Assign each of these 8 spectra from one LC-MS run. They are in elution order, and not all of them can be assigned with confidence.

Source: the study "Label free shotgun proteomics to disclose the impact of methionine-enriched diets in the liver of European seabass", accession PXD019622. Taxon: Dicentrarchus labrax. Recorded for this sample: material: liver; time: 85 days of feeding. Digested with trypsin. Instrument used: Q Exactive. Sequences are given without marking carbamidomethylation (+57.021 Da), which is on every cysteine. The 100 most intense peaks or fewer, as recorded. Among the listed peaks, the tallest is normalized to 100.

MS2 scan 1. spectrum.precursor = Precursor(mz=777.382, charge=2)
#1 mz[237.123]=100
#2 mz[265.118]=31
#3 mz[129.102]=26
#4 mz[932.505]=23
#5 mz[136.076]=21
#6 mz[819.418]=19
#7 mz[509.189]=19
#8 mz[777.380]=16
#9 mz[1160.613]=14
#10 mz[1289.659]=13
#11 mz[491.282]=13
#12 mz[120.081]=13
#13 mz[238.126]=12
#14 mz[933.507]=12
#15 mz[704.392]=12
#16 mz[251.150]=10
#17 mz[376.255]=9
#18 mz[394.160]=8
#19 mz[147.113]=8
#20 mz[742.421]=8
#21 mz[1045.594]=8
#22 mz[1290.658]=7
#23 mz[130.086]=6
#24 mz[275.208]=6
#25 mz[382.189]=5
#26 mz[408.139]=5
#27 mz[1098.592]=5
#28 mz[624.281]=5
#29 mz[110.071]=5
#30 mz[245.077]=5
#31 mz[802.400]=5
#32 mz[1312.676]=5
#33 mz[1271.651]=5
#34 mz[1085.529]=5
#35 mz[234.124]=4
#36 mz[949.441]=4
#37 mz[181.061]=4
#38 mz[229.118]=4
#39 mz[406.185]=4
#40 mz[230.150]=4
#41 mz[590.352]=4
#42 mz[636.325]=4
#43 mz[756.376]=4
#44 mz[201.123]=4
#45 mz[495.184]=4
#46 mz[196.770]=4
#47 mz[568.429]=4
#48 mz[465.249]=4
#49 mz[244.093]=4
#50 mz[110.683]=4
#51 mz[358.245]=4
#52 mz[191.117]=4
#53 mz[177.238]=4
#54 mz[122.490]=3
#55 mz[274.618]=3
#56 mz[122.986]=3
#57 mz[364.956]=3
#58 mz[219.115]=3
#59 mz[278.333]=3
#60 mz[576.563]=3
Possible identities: unidentified

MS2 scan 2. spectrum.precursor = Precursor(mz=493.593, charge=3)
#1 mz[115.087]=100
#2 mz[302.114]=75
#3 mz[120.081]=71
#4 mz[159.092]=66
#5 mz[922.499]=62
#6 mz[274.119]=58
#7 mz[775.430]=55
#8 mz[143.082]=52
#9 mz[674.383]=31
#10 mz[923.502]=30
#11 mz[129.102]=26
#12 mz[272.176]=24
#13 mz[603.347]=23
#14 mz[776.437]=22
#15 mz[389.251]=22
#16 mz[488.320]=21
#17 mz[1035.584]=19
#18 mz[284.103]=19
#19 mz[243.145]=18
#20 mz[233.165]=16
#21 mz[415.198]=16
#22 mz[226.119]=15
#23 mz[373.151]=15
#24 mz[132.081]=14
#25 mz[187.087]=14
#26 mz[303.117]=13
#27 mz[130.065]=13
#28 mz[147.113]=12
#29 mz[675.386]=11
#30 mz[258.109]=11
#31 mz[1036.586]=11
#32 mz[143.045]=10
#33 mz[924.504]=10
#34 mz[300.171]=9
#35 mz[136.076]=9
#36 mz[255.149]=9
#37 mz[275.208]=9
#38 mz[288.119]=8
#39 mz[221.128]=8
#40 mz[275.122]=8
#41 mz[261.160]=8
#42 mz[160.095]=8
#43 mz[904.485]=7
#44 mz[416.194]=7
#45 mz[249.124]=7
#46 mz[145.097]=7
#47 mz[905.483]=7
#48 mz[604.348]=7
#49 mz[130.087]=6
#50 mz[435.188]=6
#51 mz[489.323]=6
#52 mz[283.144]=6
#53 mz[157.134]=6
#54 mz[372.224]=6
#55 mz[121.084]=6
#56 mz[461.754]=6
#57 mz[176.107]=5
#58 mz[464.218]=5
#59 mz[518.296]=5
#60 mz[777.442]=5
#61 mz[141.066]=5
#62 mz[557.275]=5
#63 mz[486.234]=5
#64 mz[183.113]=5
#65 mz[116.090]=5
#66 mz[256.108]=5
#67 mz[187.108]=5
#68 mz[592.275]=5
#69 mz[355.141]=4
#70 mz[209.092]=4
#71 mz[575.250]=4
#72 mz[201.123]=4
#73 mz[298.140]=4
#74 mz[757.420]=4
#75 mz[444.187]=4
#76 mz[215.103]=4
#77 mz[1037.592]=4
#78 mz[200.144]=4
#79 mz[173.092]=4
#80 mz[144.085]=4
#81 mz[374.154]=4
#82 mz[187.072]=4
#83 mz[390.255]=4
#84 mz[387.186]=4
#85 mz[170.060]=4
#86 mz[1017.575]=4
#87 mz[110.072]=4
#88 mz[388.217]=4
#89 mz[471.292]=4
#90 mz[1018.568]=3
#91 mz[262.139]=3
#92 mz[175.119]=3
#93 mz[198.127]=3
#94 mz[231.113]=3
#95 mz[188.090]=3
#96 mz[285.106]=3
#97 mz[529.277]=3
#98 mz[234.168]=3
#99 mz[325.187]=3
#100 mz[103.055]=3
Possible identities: no confident match

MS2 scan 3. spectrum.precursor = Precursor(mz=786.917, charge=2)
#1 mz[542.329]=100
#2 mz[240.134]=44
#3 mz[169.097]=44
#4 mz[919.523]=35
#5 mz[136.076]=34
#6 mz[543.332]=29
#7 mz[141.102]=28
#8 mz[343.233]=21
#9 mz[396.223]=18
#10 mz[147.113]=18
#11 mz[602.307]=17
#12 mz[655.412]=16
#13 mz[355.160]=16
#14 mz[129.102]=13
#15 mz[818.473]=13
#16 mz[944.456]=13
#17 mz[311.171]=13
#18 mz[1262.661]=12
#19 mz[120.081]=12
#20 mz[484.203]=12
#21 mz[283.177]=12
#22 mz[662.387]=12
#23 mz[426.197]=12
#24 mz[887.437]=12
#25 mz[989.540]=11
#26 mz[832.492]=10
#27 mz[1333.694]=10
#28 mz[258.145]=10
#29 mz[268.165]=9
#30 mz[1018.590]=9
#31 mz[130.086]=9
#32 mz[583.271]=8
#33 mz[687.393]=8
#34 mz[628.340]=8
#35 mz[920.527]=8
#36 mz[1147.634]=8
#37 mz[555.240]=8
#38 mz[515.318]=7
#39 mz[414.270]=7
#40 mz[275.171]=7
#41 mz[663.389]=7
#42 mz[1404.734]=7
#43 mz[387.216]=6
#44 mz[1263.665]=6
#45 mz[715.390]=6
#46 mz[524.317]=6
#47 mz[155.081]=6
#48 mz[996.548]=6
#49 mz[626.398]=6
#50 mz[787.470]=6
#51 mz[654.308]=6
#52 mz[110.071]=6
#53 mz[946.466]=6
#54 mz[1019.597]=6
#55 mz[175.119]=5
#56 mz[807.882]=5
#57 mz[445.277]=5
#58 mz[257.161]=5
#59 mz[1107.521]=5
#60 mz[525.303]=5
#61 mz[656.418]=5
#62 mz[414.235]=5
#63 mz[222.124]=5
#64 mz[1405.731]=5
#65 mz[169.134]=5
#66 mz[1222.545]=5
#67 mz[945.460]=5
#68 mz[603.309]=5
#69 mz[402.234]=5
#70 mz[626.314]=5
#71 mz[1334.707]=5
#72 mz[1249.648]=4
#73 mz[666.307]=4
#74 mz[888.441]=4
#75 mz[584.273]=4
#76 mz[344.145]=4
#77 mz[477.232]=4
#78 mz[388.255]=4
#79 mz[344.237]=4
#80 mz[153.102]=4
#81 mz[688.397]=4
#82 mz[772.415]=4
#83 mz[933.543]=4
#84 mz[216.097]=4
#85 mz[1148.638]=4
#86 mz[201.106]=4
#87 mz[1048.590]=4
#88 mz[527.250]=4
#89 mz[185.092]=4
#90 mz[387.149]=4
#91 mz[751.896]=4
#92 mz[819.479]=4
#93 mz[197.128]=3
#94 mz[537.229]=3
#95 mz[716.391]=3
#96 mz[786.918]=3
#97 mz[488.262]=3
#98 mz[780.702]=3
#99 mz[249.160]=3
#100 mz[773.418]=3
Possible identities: none found

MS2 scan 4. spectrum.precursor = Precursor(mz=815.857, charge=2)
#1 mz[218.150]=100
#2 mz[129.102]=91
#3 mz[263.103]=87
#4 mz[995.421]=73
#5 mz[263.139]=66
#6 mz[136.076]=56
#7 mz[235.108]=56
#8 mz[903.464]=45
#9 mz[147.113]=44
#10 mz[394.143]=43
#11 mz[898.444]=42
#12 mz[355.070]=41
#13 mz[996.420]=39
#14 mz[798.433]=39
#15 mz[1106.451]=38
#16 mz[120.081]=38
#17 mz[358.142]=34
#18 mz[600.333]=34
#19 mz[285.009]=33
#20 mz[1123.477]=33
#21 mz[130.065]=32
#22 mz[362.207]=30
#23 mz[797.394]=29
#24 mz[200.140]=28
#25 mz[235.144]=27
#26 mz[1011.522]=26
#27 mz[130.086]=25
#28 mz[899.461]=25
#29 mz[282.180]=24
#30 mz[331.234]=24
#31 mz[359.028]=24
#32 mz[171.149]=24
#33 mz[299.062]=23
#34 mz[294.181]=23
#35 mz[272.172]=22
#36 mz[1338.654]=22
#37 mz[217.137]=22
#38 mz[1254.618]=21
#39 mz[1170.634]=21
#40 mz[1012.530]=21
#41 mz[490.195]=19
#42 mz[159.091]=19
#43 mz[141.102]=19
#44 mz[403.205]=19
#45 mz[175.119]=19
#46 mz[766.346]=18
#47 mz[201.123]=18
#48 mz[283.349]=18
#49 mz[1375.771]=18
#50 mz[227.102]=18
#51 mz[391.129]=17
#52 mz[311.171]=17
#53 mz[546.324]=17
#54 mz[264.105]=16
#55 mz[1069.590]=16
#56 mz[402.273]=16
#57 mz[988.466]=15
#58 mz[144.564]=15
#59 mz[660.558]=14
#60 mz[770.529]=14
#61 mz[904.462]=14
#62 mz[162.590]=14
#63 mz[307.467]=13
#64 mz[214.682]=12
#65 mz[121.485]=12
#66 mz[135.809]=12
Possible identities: no peptide assigned
Some peaks fit a peptide that may have been co-isolated: YVVVTGITPTPLGEGK (2+), giving 147.11 (y1); 263.14 (b2); 362.21 (b3); 600.33 (y6); 798.43 (y8); 1069.59 (y11); 1170.63 (y12)

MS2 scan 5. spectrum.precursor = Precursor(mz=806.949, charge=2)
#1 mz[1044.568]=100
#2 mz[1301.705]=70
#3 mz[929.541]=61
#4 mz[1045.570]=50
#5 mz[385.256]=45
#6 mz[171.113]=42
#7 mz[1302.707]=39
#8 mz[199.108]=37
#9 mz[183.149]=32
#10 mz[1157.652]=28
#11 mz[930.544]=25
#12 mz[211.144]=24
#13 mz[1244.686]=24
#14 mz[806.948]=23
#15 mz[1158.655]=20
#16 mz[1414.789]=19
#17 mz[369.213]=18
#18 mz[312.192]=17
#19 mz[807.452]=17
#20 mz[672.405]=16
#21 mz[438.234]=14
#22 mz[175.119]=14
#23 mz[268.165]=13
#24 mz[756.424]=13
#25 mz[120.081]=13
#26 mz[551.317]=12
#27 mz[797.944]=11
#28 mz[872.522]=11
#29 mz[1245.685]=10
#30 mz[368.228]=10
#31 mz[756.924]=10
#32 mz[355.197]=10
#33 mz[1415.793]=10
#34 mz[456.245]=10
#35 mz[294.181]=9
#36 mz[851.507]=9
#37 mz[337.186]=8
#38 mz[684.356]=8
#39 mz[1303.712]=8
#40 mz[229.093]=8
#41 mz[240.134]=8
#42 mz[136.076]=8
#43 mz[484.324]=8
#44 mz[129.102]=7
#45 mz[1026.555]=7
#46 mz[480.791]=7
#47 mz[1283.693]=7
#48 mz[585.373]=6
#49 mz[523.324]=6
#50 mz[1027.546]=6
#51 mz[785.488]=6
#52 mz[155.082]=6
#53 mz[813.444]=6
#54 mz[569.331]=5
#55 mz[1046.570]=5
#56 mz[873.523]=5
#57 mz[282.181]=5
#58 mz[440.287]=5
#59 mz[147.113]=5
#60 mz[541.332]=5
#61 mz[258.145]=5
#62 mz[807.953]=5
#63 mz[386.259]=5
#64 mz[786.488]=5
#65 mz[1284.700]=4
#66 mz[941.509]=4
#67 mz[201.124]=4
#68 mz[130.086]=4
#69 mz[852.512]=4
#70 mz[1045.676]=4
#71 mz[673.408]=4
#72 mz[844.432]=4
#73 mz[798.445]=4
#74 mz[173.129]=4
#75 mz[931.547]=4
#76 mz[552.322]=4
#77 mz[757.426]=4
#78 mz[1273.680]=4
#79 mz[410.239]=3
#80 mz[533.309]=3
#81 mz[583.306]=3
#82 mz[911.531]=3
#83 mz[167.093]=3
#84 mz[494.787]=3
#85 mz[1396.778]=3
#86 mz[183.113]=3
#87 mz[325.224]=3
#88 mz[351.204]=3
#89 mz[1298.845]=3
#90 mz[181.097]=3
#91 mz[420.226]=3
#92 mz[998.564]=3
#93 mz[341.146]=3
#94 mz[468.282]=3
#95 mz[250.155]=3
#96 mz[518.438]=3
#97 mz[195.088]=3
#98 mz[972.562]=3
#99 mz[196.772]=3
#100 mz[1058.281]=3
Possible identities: unknown

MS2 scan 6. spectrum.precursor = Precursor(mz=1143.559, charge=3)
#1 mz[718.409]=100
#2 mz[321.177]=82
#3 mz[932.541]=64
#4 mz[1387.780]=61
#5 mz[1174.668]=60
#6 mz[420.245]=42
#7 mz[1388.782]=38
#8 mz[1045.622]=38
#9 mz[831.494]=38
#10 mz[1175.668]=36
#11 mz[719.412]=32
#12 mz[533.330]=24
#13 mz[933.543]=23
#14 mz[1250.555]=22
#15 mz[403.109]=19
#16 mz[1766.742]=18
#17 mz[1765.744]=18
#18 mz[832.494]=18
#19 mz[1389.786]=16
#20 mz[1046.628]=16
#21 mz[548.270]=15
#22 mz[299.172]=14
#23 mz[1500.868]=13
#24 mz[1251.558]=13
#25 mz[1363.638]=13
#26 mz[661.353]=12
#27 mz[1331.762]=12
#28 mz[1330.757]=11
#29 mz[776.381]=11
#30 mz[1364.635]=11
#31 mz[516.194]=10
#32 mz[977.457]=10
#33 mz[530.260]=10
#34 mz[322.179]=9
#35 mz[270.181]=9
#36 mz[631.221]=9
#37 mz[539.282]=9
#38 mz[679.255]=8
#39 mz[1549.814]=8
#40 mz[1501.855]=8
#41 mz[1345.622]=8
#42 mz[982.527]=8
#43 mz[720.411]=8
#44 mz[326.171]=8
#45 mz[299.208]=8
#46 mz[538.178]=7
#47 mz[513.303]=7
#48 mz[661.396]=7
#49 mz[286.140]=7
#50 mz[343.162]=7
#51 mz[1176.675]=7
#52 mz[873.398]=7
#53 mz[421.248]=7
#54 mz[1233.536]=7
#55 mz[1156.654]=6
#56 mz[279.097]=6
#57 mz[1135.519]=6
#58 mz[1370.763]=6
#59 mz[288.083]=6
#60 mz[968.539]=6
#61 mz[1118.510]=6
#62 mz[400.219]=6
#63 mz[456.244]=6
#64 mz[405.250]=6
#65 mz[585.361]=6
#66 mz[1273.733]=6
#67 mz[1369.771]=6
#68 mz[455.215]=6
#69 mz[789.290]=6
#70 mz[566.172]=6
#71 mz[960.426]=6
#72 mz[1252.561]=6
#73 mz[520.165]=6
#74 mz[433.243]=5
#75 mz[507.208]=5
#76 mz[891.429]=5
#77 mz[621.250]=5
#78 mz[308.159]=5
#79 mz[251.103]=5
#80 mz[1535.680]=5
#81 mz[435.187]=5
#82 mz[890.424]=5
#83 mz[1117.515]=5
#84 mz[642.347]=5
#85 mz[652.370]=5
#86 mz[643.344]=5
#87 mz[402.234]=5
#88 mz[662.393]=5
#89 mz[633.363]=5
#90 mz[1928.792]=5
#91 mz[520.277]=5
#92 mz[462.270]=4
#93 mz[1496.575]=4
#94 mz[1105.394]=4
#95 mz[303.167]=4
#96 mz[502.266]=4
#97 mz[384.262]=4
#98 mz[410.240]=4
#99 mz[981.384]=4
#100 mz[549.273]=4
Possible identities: none found

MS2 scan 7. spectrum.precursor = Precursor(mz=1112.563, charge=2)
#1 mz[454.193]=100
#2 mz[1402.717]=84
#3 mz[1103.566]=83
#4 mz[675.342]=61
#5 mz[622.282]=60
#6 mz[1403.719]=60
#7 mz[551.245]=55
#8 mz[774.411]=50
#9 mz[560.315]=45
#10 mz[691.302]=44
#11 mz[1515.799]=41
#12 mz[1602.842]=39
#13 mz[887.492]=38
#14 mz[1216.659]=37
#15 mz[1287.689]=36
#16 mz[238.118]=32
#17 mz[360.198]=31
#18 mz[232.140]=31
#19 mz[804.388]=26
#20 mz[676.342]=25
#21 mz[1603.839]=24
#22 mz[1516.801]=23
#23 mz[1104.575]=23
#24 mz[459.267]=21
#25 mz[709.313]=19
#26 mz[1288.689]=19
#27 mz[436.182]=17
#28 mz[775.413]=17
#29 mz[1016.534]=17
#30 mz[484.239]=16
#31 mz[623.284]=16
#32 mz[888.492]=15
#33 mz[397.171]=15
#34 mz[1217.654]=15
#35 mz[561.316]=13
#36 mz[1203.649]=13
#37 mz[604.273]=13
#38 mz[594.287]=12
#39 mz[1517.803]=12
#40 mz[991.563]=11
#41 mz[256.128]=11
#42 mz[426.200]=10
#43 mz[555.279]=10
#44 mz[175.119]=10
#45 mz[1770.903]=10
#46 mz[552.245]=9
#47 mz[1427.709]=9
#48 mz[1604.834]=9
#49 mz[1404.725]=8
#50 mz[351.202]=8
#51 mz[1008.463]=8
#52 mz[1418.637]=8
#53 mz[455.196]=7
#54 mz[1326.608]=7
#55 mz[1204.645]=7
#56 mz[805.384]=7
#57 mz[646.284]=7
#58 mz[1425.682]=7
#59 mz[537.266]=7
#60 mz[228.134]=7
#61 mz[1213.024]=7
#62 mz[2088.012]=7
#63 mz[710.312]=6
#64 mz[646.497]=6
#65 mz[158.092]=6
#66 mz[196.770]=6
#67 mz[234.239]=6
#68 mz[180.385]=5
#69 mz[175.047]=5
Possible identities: unassigned

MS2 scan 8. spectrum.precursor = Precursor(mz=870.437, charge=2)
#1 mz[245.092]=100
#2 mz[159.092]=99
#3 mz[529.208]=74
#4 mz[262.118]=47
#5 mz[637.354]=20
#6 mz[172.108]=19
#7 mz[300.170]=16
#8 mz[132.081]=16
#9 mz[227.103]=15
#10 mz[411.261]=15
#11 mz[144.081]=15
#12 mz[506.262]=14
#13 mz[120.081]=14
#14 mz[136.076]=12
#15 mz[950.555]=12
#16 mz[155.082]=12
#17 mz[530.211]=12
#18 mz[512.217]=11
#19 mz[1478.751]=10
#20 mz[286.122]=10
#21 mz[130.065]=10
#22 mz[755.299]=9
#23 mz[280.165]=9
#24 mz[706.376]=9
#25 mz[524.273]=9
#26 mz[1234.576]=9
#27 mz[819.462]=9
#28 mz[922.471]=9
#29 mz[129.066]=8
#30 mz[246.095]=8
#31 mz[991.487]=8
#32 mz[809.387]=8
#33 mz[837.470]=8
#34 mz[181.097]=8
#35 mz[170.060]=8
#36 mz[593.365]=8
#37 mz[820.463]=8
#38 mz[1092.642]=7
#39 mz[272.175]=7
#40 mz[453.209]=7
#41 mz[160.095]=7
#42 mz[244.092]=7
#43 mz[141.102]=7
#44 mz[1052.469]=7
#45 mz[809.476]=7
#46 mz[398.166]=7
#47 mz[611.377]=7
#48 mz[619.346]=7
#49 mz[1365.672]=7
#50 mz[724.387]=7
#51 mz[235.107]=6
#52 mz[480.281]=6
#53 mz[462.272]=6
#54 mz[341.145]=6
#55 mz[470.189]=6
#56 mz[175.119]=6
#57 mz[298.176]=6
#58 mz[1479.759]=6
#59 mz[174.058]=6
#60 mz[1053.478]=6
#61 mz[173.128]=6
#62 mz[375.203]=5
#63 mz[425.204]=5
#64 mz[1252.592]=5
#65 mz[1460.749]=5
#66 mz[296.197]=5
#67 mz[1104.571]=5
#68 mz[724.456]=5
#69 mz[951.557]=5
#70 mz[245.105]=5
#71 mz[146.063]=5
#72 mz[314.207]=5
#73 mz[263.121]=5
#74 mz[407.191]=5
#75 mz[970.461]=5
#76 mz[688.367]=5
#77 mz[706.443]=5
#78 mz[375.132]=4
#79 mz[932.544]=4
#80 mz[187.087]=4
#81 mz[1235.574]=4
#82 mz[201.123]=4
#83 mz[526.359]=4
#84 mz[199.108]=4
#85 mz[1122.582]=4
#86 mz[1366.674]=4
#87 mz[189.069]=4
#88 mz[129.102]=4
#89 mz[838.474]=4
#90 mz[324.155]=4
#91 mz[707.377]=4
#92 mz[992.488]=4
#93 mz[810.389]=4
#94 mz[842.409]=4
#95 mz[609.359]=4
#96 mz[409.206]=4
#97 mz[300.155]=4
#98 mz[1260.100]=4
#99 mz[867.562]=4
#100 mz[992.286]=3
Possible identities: no reliable match